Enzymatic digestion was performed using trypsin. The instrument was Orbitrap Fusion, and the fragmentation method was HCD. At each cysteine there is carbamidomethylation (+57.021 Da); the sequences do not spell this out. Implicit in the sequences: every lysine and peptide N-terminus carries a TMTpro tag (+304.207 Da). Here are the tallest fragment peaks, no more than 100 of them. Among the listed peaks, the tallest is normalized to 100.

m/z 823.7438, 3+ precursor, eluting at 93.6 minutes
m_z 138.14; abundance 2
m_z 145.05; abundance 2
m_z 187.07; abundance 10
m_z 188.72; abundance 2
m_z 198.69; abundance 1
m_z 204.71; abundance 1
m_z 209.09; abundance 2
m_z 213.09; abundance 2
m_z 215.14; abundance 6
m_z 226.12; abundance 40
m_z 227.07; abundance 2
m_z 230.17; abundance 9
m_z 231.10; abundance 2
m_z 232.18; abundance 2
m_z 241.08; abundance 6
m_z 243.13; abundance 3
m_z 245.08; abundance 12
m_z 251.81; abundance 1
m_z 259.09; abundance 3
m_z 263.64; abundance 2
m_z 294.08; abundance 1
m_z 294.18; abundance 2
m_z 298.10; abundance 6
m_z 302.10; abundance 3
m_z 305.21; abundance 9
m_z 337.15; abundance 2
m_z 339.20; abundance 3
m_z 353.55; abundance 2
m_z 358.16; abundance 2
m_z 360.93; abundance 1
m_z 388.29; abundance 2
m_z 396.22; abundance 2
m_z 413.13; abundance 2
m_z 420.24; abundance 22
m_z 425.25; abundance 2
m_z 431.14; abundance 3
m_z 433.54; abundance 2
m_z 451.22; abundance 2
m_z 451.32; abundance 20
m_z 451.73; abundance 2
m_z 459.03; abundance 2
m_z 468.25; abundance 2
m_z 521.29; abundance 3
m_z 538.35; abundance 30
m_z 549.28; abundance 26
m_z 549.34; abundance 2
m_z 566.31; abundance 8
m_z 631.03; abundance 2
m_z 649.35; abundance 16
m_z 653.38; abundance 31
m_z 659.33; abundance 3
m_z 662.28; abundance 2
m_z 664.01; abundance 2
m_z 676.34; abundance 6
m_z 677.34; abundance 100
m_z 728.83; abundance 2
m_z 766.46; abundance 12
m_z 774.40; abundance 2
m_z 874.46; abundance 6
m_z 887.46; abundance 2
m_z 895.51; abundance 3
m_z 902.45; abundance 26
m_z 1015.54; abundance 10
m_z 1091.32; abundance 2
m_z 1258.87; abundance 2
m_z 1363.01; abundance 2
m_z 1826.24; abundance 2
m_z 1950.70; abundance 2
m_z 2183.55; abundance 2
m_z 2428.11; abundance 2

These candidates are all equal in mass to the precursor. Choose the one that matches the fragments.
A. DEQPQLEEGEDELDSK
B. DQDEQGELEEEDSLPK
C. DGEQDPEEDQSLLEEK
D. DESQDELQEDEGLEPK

Option A. b and y ion matches: 11 for A, 2 for B, 2 for C and 3 for D.

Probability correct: 0.99
Assignments:
y1	451.32
y2	538.35
y3	653.38
y4	766.46
y5	895.51
b1	420.24
b2	549.28
b3	677.34
b4	774.40
b5	902.45
b6	1015.54
b3-H2O	659.33
a2	521.29
a3	649.35
a5	874.46
internal EG	187.07
internal LE-CO	215.14
internal QP	226.12
internal ED-H2O	227.07
internal EE-CO	231.10
internal EE-H2O	241.08
internal LE	243.13
internal ED	245.08
internal EE	259.09
internal GED	302.10
internal PQL	339.20
internal DEL	358.16
internal EGED	431.14
internal PQLE	468.25
cleaved tag	305.21